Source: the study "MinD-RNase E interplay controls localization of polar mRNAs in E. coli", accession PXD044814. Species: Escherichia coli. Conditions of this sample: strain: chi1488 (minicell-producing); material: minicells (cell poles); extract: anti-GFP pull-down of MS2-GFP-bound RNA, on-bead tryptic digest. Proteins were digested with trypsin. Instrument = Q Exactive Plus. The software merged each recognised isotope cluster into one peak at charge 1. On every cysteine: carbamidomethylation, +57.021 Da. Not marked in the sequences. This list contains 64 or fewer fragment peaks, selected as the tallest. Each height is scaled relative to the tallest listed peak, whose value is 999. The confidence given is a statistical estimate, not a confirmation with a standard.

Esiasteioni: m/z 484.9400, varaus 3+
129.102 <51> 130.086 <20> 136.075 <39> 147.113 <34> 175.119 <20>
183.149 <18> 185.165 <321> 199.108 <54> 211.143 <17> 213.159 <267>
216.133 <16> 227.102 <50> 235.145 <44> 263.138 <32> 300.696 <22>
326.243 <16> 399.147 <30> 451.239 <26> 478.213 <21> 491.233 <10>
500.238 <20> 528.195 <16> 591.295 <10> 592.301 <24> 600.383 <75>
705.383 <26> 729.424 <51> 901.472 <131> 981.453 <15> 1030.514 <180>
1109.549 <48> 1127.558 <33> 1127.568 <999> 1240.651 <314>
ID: IVLPEGDEPRTVK - 99%
Modified residues: none
Molecular formula: C64H109N17O21
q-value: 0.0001
Protein's organism: Escherichia coli
Measured neutral mass: 1451.798 Da
Residues the ladder does not order: I1-V2, G6-D7, P9-V12
Marked peaks: y1-H2O 129.102, y1-NH3 130.086, y1 147.113, internal LP-CO 183.149, a2 185.165, internal PE-CO 199.108, internal LP 211.143, b2 213.159, internal PE 227.102, y5^2 300.696, b3 326.243, internal PEGD 399.147, y8^2 451.239, internal PEGDE 528.195, y5 600.383, y6 729.424, y8 901.472, y9 1030.514, y10-H2O 1109.549, y10 1127.568, y11 1240.651